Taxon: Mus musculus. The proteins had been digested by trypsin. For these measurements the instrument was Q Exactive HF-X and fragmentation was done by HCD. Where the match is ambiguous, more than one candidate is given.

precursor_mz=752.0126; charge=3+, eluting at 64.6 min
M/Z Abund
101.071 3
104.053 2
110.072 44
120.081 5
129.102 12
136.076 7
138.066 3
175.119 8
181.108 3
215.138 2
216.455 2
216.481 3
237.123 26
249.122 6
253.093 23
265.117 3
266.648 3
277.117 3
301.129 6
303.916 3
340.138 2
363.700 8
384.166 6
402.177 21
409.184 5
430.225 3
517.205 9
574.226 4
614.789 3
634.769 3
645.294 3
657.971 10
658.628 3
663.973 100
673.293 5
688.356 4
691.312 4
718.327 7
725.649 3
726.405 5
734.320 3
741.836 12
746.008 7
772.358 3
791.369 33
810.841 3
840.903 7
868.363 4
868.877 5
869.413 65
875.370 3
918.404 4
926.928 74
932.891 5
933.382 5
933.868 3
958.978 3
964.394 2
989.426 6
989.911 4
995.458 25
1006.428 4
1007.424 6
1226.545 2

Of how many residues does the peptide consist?
It has 19 residues.

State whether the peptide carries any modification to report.
Yes. Modification(s): carbamidomethylation on C13.

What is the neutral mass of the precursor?
2253.016 Da [(m/z − 1.00728) × 3].

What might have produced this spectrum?
TYHDGVVTINMMC[+57.0215]AESNRR
Estimated confidence: 99%

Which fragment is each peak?
663.973 [y17+++], 926.928 [y16++], 869.413 [y15++], 110.072 [immonium H], 791.369 [y13++], 237.123 [a2+], 995.458 [y17++], 253.093 [int(HD)], 402.177 [b3+], 741.836 [y12++], 517.205 [b4+], 175.119 [y1+], 136.076 [immonium Y], 840.903 [y14++], 746.008 [parent-H2O+++], 718.327 [y18+++], 384.166 [b3-H2O+], 301.129 [int(YH)], 409.184 [int(HDGV)], 673.293 [b6+], 1006.428 [y8-NH3+], 574.226 [b5+], 691.312 [y11++], 266.648 [y4++], 772.358 [b7+], 265.117 [b2+], 634.769 [y10++], 215.138 [int(TI)], 104.053 [immonium M]